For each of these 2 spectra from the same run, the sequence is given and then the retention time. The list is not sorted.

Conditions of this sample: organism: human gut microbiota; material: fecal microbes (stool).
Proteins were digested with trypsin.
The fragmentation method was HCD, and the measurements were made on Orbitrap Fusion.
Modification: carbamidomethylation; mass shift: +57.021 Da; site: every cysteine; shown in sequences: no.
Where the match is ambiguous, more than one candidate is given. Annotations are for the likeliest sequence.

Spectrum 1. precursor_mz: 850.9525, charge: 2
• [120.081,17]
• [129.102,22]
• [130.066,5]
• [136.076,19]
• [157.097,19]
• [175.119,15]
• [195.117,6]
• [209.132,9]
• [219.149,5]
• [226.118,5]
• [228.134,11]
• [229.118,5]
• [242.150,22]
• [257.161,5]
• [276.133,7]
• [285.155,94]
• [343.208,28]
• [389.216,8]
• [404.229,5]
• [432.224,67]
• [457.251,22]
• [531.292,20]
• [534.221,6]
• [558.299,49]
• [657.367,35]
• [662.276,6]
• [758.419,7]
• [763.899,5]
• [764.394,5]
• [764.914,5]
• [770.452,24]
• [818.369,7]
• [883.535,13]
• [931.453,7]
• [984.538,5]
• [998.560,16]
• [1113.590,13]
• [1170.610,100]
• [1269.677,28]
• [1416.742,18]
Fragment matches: F immonium at 120.081, a1 at 129.102, b1 at 157.097, y1 at 175.119, int. DL at 229.118, a2 at 257.161, int. QF at 276.133, b2 at 285.155, y3 at 343.208, a3 at 404.229, b3 at 432.224, y4 at 457.251, b4 at 531.292, y5 at 558.299, y6 at 657.367, y14-18^2+ at 763.899, y14-17^2+ at 764.394, y7 at 770.452, b7 at 818.369, y8 at 883.535, b8 at 931.453, y9 at 998.560, y10 at 1113.590, y11 at 1170.610, y12 at 1269.677, y13 at 1416.742
ID: (+43.01)-LQFVGDDLLVTNPAR (0.90)
tR = 199.9 min

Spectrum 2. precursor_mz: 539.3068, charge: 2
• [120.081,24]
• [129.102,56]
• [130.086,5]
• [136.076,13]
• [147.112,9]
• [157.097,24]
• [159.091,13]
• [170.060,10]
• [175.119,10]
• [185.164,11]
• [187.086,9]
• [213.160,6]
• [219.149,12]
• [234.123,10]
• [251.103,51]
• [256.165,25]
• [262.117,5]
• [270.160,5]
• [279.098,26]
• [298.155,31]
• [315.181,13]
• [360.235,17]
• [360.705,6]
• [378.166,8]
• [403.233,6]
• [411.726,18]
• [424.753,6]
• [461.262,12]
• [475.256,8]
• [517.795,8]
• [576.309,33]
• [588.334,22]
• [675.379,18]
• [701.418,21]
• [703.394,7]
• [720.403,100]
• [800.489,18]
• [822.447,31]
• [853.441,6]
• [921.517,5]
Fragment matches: F immonium at 120.081, a1 at 129.102, b1 at 157.097, y1 at 175.119, b2 at 256.165, y3 at 360.235, b3 at 403.233, y7^2+ at 411.726, y8^2+ at 461.262, y5 at 576.309, y6 at 675.379, y7 at 822.447, y8 at 921.517
ID: (+43.01)-LVFVTDKGR (0.85)
tR = 100.0 min